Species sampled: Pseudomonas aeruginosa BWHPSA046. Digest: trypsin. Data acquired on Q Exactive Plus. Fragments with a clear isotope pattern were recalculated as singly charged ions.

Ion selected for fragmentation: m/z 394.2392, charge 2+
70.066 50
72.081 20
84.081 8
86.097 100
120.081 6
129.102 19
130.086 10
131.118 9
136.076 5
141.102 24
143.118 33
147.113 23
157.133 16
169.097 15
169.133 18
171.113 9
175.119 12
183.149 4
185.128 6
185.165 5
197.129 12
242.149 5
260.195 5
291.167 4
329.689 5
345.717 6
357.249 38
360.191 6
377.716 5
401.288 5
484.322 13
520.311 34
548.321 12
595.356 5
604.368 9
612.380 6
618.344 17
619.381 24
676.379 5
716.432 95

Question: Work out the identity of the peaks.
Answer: 147.113 y_1 +K | 260.195 y_2 +L | 357.249 y_3 +P | 520.311 y_4 +Y | 619.381 y_5 +V | 716.432 y_6 +P | 169.097 b_2 +AP | 129.102 y_1-H2O | 130.086 y_1-NH3 | 141.102 a_2 | 169.133 internal-PV-CO | 197.129 internal-PV | 360.191 internal-PVY | 70.066 imm. P | 72.081 imm. V | 84.081 imm. K-NH3 | 86.097 imm. L/I | 136.076 imm. Y

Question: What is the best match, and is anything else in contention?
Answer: APVYPLK - 99%